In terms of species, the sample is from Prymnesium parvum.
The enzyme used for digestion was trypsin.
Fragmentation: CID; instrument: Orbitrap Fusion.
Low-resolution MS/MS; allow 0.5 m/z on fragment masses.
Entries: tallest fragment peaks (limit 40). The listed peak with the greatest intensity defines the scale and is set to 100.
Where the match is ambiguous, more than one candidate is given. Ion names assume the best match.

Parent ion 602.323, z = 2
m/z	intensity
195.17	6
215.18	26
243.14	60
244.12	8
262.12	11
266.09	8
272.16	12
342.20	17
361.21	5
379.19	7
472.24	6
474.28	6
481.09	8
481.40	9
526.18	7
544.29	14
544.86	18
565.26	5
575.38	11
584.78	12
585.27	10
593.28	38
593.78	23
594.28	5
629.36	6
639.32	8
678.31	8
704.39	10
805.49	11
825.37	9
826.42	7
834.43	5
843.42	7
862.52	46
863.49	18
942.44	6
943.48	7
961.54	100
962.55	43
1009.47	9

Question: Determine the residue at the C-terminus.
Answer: Lysine, K.

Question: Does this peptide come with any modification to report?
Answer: Negative.

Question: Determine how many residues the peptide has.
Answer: 11 residues long.

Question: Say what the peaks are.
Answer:
ion	m/z
y2+	262.12
y3+	361.21
y4+	474.28
y5+	575.38
y6+	704.39
y7+	805.49
y8+	862.52
y9+	961.54
y9++	481.40
b2+	243.14
b3+	342.20
b6+	629.36
b8+	843.42
b9+	942.44
y9-H2O+	943.48
b8-H2O+	825.37
a2+	215.18
prec-H2O++	593.28
y8+ isotope	863.49
y9+ isotope	962.55

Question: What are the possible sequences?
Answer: LEVGTETLVDK
Estimated probability: 0.99

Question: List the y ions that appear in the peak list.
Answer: y2, y3, y4, y5, y6, y7, y8 and y9.

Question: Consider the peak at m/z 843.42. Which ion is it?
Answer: Peak at m/z 843.42, assigned b8+: the first 8 residues (LEVGTETL), charge 1+.